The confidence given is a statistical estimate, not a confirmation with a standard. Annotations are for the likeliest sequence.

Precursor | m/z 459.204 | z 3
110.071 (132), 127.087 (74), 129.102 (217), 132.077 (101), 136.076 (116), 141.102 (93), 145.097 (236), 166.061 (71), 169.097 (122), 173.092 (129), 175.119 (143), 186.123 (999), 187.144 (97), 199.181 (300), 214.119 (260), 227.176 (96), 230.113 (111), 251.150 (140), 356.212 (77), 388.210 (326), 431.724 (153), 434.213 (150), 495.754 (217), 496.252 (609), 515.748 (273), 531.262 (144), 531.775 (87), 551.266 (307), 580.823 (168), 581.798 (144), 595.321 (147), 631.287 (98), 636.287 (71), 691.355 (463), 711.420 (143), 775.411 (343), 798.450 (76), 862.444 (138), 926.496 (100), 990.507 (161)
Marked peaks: 175.119 y_1+ +R; 434.213 y_6++; 515.748 y_7++ +Y; 551.266 y_8++ +A; 631.287 y_9++ +C[Carbamidomethyl]; 136.076 Y immonium
Match: NC[Carbamidomethyl]AYTQC[Carbamidomethyl]FRR, 0.90
Modifications: carbamidomethylation on C2 and carbamidomethylation on C7
Chemical formula: C56H86N20O17S2
Calculated monoisotopic mass: 1374.5921 Da
Explained intensity: 14%
Bonds covered: 5 of 9
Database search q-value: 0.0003
Stretches of unproven order: T5-R9

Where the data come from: Digested with trypsin. Precursors were fragmented using HCD; instrument: Orbitrap Exploris 480.